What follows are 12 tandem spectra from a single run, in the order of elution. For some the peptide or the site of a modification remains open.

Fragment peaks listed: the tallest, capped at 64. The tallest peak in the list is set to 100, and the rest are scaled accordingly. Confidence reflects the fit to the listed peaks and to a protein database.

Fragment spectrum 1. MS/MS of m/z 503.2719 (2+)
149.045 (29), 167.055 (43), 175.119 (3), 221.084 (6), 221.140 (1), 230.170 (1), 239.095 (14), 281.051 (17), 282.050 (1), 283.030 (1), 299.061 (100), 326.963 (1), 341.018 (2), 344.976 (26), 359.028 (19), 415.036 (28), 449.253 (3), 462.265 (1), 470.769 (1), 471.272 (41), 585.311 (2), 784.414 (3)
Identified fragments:
mz,ion
175.119,y1 +R
471.272,p-CH4SO^2
230.170,tag ion
Call: [+229.1629]-TM[+15.9949]AGPGAR
Probability correct: 0.45
Other possibilities: none

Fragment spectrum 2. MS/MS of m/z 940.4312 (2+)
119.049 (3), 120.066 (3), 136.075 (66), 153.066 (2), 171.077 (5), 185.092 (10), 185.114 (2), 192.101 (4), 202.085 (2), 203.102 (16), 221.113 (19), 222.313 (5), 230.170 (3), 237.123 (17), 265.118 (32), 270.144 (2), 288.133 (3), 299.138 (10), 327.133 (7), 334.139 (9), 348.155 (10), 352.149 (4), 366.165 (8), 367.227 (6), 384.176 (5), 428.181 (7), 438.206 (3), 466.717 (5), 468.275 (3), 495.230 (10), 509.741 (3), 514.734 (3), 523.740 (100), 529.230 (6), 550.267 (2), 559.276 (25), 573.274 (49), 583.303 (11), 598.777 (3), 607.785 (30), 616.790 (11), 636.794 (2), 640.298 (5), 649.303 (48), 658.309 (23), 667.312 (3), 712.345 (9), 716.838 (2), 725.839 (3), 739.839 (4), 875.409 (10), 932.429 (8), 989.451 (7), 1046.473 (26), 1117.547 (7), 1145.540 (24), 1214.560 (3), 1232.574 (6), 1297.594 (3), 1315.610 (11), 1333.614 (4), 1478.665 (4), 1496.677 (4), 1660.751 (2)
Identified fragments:
mz,ion
120.066,y1 +T
221.113,y2 +T
384.176,y3 +Y
367.227,b1 +[+229.1629]-H
468.275,b2 +T
583.303,b3 +D
712.345,b4 +E
875.409,b5 +Y
932.429,b6 +G
989.451,b7 +G
495.230,b7^2
1046.473,b8 +G
523.740,b8^2
1145.540,b9 +V
573.274,b9^2
1232.574,b10 +S
616.790,b10^2
1333.614,b11 +T
667.312,b11^2
1496.677,b12 +Y
203.102,y2-H2O
366.165,y3-H2O
529.230,y4-H2O
514.734,b8-H2O^2
1214.560,b10-H2O
607.785,b10-H2O^2
1315.610,b11-H2O
658.309,b11-H2O^2
1478.665,b12-H2O
739.839,b12-H2O^2
1117.547,a9
237.123,int(TY-CO)
265.118,int(TY)
299.138,int(YY-CO)
327.133,int(YY)
334.139,int(STY-H2O)
352.149,int(STY)
428.181,int(TYY)
136.075,immonium Y
230.170,tag ion
Call: [+229.1629]-HTDEYGGGVSTYYTT
Probability correct: 0.99
Other possibilities: none

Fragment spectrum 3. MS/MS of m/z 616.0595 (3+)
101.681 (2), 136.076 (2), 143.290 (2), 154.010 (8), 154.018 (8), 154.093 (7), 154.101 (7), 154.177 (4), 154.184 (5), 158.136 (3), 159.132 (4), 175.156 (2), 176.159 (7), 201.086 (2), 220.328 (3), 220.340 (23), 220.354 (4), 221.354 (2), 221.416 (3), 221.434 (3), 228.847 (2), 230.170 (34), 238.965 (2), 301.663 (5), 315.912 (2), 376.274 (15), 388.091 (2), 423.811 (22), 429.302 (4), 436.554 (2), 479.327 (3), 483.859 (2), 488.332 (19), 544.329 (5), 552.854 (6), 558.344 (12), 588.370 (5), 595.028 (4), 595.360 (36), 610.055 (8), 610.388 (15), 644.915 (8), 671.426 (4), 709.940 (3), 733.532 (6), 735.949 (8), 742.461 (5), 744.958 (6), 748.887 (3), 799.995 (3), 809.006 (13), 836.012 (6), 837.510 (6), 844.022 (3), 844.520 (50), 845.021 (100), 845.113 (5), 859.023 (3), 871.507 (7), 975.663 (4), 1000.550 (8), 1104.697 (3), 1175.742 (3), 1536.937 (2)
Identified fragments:
mz,ion
376.274,y1 +K[+229.1629]
733.532,y2 +K[+229.1629]
423.811,y3^2 +I
975.663,y4 +E
488.332,y4^2
1104.697,y5 +E
552.854,y5^2
1175.742,y6 +A
588.370,y6^2
644.915,y7^2 +L
744.958,y9^2 +AE
429.302,b2 +K[+229.1629]A
558.344,b3 +E
671.426,b4 +L
742.461,b5 +A
871.507,b6 +E
1000.550,b7 +E
735.949,b9^2 +IK[+229.1629]
479.327,y4-H2O^2
610.055,p-H2O^3
610.388,p-NH3^3
230.170,tag ion
Call: K[+229.1629]AELAEEIK[+229.1629]K[+229.1629]
Probability correct: 0.80
Other possibilities: [+229.1629]-KAELAEEIK[+229.1629]K[+229.1629] (0.20)
Too few site-determining ions to place the modification firmly.

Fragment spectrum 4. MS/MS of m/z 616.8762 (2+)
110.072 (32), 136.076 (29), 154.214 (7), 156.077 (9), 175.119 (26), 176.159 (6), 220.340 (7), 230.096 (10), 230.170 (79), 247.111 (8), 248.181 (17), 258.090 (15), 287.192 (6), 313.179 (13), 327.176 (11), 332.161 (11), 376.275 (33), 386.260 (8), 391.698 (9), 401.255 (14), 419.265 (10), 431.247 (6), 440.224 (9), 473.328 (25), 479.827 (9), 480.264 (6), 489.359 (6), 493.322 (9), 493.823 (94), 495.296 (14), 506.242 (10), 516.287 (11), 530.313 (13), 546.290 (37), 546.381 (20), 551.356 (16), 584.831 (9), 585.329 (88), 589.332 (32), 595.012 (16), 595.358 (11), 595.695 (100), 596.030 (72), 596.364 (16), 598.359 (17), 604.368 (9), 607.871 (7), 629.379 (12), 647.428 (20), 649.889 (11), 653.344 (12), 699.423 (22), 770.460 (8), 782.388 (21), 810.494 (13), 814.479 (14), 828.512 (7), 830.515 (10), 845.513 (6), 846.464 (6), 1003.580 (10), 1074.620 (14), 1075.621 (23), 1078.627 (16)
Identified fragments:
mz,ion
247.111,y2 +PM
604.368,y3 +K[+229.1629]
287.192,b1 +[+229.1629]-G
431.247,b3 +GS
530.313,b4 +V
629.379,b5 +V
493.823,b6^2 +K[+229.1629]
607.871,p-H2O^2
230.170,tag ion
Call: [+229.1629]-GGSVVK[+229.1629]PM
Probability correct: 0.50
Other possibilities: none

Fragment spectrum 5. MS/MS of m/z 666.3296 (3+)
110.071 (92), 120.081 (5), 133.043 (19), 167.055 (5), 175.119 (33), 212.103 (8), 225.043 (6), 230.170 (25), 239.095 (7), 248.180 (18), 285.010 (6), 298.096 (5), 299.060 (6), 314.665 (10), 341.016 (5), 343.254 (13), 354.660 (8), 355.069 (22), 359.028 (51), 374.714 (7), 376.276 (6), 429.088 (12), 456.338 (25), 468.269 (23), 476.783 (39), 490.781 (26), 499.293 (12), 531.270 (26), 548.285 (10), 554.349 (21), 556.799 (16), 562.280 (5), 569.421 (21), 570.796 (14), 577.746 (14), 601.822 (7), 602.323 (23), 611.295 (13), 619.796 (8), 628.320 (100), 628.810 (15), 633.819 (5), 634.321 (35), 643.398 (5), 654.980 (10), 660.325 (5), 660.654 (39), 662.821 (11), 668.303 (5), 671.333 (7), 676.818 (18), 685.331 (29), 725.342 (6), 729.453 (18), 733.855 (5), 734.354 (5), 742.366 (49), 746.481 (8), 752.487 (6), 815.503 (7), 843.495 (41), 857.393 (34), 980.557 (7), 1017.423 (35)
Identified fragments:
mz,ion
175.119,y1 +R
531.270,y4 +PC[+57.0215]V
628.320,y5 +P
314.665,y5^2
742.366,y6 +N
857.393,y7 +D
1017.423,y8 +C[+57.0215]
577.746,y9^2 +H
343.254,b1 +[+229.1629]-L
456.338,b2 +L
569.421,b3 +L
729.453,b4 +C[+57.0215]
843.495,b5 +N
980.557,b6 +H
490.781,b6^2
570.796,b7^2 +C[+57.0215]
685.331,b9^2 +DN
733.855,b10^2 +P
611.295,y5-NH3
725.342,y6-NH3
562.280,b7-NH3^2
619.796,b8-NH3^2
676.818,b9-NH3^2
815.503,a5
660.325,p-H2O^3
660.654,p-NH3^3
212.103,int(NP)
298.096,int(HC[+57.0215])
110.071,immonium H
133.043,immonium C(cam)
230.170,tag ion
734.354,b10^2 13C
Call: [+229.1629]-LLLC[+57.0215]NHC[+57.0215]DNPPC[+57.0215]VR
Probability correct: 0.99
Other possibilities: none

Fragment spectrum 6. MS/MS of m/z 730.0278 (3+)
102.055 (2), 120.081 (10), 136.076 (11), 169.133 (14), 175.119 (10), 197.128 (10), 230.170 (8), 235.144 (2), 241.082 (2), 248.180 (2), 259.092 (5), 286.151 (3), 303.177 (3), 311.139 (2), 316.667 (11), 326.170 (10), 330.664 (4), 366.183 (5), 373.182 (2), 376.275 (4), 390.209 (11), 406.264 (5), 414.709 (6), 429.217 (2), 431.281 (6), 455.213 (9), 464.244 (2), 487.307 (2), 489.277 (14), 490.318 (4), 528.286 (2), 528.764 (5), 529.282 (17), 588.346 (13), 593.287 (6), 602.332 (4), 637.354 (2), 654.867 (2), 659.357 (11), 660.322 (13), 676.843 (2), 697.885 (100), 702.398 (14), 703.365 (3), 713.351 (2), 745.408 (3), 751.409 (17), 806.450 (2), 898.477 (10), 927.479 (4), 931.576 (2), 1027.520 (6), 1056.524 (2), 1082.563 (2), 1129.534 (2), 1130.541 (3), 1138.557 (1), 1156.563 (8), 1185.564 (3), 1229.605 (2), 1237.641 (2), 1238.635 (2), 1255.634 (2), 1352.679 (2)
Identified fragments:
mz,ion
376.275,y1 +K[+229.1629]
490.318,y2 +N
637.354,y3 +M[+15.9949]
529.282,y7^2
1229.605,y9 +DG
745.408,b4
1129.534,b8
102.055,immonium E
136.076,immonium Y
230.170,tag ion
1130.541,b8 13C
Call: [+229.1629]-WISEPDDGVYSAM[+15.9949]NK[+229.1629] with an M+2 precursor
Probability correct: 0.30
Other possibilities: none

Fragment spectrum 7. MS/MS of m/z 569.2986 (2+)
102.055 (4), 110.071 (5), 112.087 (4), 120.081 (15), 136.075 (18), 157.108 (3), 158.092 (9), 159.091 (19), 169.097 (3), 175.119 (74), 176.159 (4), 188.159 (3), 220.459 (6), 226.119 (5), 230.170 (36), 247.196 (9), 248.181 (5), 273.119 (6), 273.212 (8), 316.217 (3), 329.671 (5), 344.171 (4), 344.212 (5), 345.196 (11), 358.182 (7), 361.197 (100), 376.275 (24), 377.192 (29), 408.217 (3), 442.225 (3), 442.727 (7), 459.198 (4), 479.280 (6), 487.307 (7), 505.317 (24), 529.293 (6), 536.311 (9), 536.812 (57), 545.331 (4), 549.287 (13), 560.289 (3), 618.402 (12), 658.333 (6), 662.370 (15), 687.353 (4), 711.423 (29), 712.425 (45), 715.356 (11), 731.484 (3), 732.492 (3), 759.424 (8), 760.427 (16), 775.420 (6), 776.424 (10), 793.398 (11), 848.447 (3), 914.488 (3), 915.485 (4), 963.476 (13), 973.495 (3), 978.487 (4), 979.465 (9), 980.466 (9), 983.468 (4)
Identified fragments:
mz,ion
175.119,y1 +R
793.398,y6
345.196,b1 +[+229.1629]-N[+0.9840]
549.287,b3 +GF
662.370,b4 +L
848.447,b5 +W
963.476,b6 +D
157.108,y1-H2O
158.092,y1-NH3
273.119,y2-NH3
459.198,y3-NH3
560.289,p-H2O^2
112.087,immonium R-NH3
120.081,immonium F
159.091,immonium W
230.170,tag ion
Call: [+229.1629]-N[+0.9840]GFLWDR
Probability correct: 0.98
Other possibilities: none

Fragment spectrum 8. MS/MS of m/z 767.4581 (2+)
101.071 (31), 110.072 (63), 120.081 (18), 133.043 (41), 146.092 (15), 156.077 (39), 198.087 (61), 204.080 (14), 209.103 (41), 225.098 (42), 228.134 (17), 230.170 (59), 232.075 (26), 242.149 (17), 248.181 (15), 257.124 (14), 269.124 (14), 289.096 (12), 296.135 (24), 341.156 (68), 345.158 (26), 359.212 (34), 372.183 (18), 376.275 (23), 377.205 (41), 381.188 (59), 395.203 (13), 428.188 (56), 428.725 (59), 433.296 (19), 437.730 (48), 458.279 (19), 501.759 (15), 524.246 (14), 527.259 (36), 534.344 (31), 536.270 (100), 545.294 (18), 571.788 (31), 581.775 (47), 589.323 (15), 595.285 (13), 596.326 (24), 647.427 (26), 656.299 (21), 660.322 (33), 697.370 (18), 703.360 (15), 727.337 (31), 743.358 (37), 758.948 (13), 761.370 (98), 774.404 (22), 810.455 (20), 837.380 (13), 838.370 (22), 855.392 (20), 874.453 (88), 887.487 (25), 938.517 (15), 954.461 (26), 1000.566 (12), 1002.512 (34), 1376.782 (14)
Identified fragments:
mz,ion
376.275,y1 +K[+229.1629]
433.296,y2 +G
534.344,y3 +T
647.427,y4 +I
359.212,b1 +[+229.1629]-E
458.279,b2 +V
589.323,b3 +M
703.360,b4 +N
774.404,b5 +A
887.487,b6 +I
1000.566,b7 +I
758.948,p-NH3^2
230.170,tag ion
Call: [+229.1629]-EVMNAIITGK[+229.1629]
Probability correct: 0.90
Other possibilities: none

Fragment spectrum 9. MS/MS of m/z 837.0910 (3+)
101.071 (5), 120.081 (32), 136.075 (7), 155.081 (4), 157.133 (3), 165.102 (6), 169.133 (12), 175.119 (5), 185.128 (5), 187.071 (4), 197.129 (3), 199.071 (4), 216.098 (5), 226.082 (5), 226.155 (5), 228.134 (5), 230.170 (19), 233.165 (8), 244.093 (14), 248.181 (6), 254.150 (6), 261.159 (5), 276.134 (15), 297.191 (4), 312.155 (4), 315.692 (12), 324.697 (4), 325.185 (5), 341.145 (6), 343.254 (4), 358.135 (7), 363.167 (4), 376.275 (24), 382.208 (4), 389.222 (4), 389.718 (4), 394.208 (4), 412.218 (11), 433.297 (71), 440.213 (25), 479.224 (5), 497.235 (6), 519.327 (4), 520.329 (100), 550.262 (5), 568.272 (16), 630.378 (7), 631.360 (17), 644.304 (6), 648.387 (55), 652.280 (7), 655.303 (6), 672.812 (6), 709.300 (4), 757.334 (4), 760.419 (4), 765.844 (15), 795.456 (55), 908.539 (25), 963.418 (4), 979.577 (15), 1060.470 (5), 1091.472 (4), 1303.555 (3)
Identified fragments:
mz,ion
376.275,y1 +K[+229.1629]
433.297,y2 +G
520.329,y3 +S
648.387,y4 +Q
324.697,y4^2
795.456,y5 +F
908.539,y6 +L
979.577,y7 +A
187.071,b2 +DA
244.093,b3 +G
341.145,b4 +P
440.213,b5 +V
497.235,b6 +G
568.272,b7 +A
655.303,b8 +S
1060.470,b12
1303.555,b14 +NE
630.378,y4-H2O
631.360,y4-NH3
315.692,y4-H2O^2
389.222,y5-H2O^2
389.718,y5-NH3^2
226.082,b3-H2O
479.224,b6-H2O
550.262,b7-H2O
216.098,a3
412.218,a5
155.081,int(GP)
157.133,int(LA-CO)
169.133,int(PV-CO)
185.128,int(LA)
197.129,int(PV)
228.134,int(NL)
233.165,int(LF-CO)
254.150,int(GPV)
261.159,int(LF)
276.134,int(FQ)
325.185,int(AGPV)
358.135,int(NEN)
363.167,int(FQS)
101.071,immonium Q
120.081,immonium F
230.170,tag ion
Call: DAGPVGASSNGFNENLALFQSGK[+229.1629]
Probability correct: 0.99
Other possibilities: none

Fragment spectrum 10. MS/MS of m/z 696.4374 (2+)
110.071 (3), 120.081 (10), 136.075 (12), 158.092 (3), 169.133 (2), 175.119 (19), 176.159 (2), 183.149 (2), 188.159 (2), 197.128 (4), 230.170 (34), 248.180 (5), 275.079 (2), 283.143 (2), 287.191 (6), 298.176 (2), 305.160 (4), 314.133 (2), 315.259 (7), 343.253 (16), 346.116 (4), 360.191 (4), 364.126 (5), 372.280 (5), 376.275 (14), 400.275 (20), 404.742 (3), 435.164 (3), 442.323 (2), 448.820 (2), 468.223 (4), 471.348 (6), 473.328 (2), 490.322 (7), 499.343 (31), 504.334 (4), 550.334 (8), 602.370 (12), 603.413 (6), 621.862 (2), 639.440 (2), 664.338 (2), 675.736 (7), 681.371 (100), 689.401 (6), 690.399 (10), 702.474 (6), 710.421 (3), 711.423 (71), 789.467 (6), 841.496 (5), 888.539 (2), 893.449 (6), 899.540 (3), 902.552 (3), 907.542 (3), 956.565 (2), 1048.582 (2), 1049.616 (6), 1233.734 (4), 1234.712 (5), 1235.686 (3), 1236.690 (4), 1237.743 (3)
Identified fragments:
mz,ion
376.275,y1 +K[+229.1629]
504.334,y2 +Q
690.399,y4 +GE
789.467,y5 +V
902.552,y6 +L
1049.616,y7 +F
343.253,b1 +[+229.1629]-L
490.322,b2 +F
702.474,b4 +LV
888.539,b6 +GE
315.259,a1
120.081,immonium F
230.170,tag ion
Call: [+229.1629]-LFLVGEQK[+229.1629]
Probability correct: 0.99
Other possibilities: none

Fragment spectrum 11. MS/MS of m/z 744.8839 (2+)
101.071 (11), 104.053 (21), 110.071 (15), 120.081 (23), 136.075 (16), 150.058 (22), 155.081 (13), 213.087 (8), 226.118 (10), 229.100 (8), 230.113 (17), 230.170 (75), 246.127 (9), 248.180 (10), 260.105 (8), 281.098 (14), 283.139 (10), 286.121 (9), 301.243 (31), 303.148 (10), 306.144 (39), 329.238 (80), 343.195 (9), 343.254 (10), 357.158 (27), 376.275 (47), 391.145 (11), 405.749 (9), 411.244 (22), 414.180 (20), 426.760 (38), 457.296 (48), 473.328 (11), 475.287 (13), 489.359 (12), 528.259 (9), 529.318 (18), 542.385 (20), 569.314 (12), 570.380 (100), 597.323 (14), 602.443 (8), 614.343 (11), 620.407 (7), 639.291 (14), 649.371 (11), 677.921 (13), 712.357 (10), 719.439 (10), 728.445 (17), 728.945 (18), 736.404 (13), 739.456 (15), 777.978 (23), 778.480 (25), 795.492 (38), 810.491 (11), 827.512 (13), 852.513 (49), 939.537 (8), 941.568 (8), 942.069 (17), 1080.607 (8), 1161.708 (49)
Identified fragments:
mz,ion
150.058,y1 +M
281.098,y2 +M
329.238,b1 +[+229.1629]-V
457.296,b2 +Q
570.380,b3 +I
795.492,b5 +PQ
852.513,b6 +G
1080.607,b8 +PM
391.145,y3-H2O
301.243,a1
542.385,a3
283.139,int(PQG)
286.121,int(GPM)
357.158,int(PMQ)
414.180,int(QGPM)
639.291,int(PQGPMQ)
101.071,immonium Q
104.053,immonium M
230.170,tag ion
Call: [+229.1629]-VQIPQGPMQMM
Probability correct: 0.99
Other possibilities: none

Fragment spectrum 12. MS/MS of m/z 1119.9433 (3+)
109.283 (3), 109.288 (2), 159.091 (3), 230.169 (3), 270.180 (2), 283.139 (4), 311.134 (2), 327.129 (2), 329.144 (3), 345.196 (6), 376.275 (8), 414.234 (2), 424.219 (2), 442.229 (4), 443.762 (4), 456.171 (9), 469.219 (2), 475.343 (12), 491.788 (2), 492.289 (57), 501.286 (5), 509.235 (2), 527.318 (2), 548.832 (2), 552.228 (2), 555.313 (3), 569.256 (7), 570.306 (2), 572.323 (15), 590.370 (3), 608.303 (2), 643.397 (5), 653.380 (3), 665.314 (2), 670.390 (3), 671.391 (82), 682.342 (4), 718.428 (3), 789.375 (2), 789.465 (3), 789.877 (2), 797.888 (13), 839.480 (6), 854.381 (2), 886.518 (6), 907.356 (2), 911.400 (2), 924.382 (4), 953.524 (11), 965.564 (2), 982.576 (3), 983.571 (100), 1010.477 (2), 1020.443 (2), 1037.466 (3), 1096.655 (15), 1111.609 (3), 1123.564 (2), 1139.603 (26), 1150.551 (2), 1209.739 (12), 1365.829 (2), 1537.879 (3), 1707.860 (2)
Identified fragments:
mz,ion
376.275,y1 +K[+229.1629]
475.343,y2 +V
590.370,y3 +D
718.428,y4 +Q
789.465,y5 +A
886.518,y6 +P
443.762,y6^2
983.571,y7 +P
492.289,y7^2
1096.655,y8 +I
548.832,y8^2
1209.739,y9 +I
1365.829,y11 +GV
345.196,b1 +[+229.1629]-N[+0.9840]
501.286,b3 +GV
572.323,b4 +A
671.391,b5 +V
839.480,b7 +PA
953.524,b8 +N
1139.603,b9 +W
1707.860,b14
965.564,y7-H2O
653.380,b5-H2O
643.397,a5
1111.609,a9
270.180,int(VAV)
283.139,int(PAN)
327.129,int(PDN)
456.171,int(PDNE)
469.219,int(PANW)
509.235,int(PPAQD)
569.256,int(PDNEL)
608.303,int(PPAQDV)
682.342,int(PDNELI)
159.091,immonium W
230.169,tag ion
Call: [+229.1629]-N[+0.9840]GVAVPANWPDNELIGNGVIIPPAQDVK[+229.1629] with an M+1 precursor
Probability correct: 0.90
Other possibilities: none

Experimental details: Species sampled: Oceanidesulfovibrio marinus. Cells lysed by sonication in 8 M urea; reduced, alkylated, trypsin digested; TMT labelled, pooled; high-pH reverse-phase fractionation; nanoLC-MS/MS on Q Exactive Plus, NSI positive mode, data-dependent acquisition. Sample conditions: run type: fraction series; strain: CS1; material: cells. Digestion of the proteins employed trypsin. Instrument: Q Exactive Plus; fragmentation: HCD.